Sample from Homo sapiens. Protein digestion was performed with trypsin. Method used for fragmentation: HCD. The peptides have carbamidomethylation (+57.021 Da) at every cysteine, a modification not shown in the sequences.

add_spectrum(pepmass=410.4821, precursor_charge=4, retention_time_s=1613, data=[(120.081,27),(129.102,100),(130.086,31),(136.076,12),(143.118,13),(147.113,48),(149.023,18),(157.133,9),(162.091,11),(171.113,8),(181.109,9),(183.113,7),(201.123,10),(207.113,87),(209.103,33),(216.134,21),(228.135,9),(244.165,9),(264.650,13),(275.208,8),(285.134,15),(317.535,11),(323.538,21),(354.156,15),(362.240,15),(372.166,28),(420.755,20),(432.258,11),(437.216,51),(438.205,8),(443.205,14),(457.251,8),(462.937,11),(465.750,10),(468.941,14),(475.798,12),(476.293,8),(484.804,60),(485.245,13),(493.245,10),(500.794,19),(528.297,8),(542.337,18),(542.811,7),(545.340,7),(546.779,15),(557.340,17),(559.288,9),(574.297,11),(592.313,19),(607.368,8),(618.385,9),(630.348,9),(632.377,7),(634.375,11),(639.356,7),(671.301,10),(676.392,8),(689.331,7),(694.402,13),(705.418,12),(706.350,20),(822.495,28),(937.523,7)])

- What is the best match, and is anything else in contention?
  SFHAIDHRLSISKK
Chance of being right: 0.99

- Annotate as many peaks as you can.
  147.113  y1
275.208  y2
362.240  y3
484.804  y8 2+
323.538  y8 3+
634.375  y11 2+
468.941  y12 3+
372.166  b3
443.205  b4
129.102  y1-H2O
130.086  y1-NH3
475.798  y8-H2O 2+
476.293  y8-NH3 2+
354.156  b3-H2O
207.113  a2
437.216  HAID internal
120.081  imm. F

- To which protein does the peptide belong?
  Zinc finger and BTB domain-containing protein 38 (ZBTB38, Q8NAP3), residues 537 to 550.

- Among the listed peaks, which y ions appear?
  y1, y2, y3, y8, y11 and y12.

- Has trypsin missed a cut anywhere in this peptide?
  Cleavage was missed after R8 and K13, for a total of 2.

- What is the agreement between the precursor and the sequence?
  m/z (calc) = 410.4823; error = -0.5 ppm.